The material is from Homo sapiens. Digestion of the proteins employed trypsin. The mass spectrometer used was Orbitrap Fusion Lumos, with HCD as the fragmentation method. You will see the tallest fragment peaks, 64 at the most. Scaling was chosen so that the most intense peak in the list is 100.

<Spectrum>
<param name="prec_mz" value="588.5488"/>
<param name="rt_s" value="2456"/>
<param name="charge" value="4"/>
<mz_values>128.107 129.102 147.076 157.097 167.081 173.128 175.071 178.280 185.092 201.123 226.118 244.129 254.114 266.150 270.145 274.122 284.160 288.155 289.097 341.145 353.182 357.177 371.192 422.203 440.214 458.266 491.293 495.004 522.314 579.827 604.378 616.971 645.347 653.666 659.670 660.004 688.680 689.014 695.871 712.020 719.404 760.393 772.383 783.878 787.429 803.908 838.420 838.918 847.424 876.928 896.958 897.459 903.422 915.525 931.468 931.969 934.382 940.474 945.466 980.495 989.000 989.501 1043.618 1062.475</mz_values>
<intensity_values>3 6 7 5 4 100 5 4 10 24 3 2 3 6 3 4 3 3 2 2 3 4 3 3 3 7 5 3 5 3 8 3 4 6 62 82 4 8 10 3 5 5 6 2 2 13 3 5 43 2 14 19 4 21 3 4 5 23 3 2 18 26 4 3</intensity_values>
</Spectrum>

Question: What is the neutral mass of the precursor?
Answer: Subtract 1.00728 from the m/z and multiply the result by 4: 2350.166 Da.

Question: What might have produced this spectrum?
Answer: SISSPSVSSETMDKPVDLSTRK
How sure: almost certain, 99%
Also possible: none

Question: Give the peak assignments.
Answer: a_2 (173.13); y_18 3+ isotope (660.00); y_18 3+ (659.67); y_15 2+ (847.42); y_18 2+ isotope (989.50); b_2 (201.12); y_17 2+ (940.47); y_8 (915.53); y_16 2+ isotope (897.46); y_18 2+ (989.00); y_16 2+ (896.96); y_14 2+ (803.91); y_12 2+ (695.87); int(SP) (185.09); y_5 (604.38); y_19 3+ isotope (689.01); int(SS-CO) (147.08); y_8 2+ (458.27); int(PSV-H2O) (266.15); y_1-H2O (129.10); int(SS) (175.07); y_13 2+ (760.39); y_9 2+ (522.31); y_6 (719.40); y_4 (491.29); y_15-NH3 2+ (838.92); int(SP-CO) (157.10); y_11 2+ (645.35); y_19 3+ (688.68); y_9 (1043.62); int(SP-H2O) (167.08); y_17-NH3 2+ (931.97); b_4-H2O (357.18); b_3 (288.16); int(SPSV) (371.19); b_3-H2O (270.15); int(PSV) (284.16); y_15-H2O 2+ (838.42); y_17-H2O 2+ (931.47); y_10 2+ (579.83); y_18-NH3 2+ (980.50); int(DK) (244.13)

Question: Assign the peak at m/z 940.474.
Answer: That's y_17 2+ at m/z 940.474, in other words the last 17 residues (SVSSETMDKPVDLSTRK), charge 2+.

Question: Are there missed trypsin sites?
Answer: Missed cleavage count: 1; located after R21.

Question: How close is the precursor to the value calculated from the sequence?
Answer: The error is -1.1 ppm, given a calculated m/z of 588.5494.